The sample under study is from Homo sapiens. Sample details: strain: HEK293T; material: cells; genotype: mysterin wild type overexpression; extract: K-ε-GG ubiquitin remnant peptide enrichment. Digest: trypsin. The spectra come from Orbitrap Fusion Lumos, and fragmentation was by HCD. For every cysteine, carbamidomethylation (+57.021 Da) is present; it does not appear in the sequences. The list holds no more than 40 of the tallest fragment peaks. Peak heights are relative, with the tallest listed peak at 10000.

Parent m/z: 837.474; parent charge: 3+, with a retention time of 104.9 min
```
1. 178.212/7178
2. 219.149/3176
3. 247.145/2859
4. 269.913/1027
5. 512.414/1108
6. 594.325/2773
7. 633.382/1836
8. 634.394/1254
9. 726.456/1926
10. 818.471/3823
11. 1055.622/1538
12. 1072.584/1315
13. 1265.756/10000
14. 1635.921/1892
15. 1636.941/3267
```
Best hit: VFLDLSSLPCIPLSK[+114.0429]PVELLR
Chance of being right: 90%
Modifications: a diglycine remnant of ubiquitin on K15; Formula: C115H192N28O32S; Matched intensity: 60%; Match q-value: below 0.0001; Source protein: Protein arginine N-methyltransferase 9 (PRMT9, Q6P2P2); Taxon: Homo sapiens
Marked peaks: 219.149 -> a2; 247.145 -> b2; 633.382 -> y10²⁺; 726.456 -> y6; 818.471 -> y13²⁺; 1055.622 -> y8; 1265.756 -> y10; 1635.921 -> y13